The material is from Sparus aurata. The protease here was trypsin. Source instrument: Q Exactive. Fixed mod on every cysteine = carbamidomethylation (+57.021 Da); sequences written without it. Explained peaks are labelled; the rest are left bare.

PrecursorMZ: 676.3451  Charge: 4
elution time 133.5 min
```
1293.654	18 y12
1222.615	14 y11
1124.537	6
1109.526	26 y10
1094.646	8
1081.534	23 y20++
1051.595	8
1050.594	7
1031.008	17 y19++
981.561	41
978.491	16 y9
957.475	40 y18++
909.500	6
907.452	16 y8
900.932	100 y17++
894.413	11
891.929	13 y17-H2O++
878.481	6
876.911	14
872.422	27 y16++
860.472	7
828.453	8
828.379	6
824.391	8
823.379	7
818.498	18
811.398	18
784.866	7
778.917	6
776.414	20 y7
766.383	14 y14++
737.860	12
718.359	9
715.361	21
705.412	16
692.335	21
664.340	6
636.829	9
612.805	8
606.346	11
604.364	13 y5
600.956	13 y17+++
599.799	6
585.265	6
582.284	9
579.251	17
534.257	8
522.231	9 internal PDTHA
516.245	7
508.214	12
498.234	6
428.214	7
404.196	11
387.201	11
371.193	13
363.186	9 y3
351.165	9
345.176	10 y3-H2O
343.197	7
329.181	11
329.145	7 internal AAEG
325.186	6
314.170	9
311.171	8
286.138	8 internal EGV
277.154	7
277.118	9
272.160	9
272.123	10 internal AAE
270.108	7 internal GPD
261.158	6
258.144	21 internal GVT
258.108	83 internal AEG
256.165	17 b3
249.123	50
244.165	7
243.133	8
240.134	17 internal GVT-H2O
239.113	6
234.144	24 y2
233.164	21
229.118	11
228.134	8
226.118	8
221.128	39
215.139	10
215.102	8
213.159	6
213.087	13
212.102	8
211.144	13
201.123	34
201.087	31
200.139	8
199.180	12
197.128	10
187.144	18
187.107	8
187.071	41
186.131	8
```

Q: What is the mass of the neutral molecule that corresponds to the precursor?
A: Using (m/z − 1.00728) × 4, the mass is 2701.351 Da.

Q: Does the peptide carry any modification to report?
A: Nope.

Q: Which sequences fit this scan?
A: LAAEGVTFIGPDTHAIMAMGDKIESK
How sure: confident, 99%

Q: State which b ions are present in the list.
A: b3.